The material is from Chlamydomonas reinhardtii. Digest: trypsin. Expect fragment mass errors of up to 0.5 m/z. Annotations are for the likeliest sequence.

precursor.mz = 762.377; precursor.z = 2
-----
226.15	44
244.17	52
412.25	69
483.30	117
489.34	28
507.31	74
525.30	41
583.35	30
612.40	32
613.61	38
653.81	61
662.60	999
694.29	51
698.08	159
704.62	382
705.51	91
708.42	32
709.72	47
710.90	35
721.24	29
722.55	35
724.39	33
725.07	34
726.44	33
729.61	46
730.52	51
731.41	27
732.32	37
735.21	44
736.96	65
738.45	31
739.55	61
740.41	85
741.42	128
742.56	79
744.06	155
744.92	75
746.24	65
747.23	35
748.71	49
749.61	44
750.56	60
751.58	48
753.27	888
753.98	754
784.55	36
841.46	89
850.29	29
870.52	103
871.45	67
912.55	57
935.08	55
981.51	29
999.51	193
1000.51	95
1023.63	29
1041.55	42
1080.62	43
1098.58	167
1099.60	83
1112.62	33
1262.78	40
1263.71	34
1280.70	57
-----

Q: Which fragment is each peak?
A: 244.17 [y2 +PK] | 412.25 [y4 +PA] | 483.30 [y5 +A] | 612.40 [y6 +E] | 741.42 [y7 +E] | 870.52 [y8 +E] | 999.51 [y9 +E] | 1098.58 [y10 +V] | 662.60 [y12++ +PK] | 698.08 [y13++ +A] | 525.30 [b5] | 912.55 [b8 +EEE] | 1041.55 [b9 +E] | 1112.62 [b10 +A] | 1280.70 [b12 +PA] | 226.15 [y2-H2O] | 724.39 [y7-NH3] | 981.51 [y9-H2O] | 1080.62 [y10-H2O] | 507.31 [b5-H2O] | 1023.63 [b9-H2O] | 1262.78 [b12-H2O] | 753.27 [p-H2O++] | 742.56 [y7 isotope] | 871.45 [y8 isotope] | 1000.51 [y9 isotope] | 1099.60 [y10 isotope]

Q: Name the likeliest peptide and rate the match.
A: EAPKVEEEEAPAPK (prob. 0.99)

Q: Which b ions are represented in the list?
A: b5, b8, b9, b10 and b12.

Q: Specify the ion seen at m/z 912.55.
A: m/z 912.55 is assigned as b8, that is, the first 8 residues (EAPKVEEE), charge 1+.

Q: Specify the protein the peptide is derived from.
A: Uncharacterized protein (CHLRE_02g081250v5, A0A2K3E0L8), residues 583 to 596.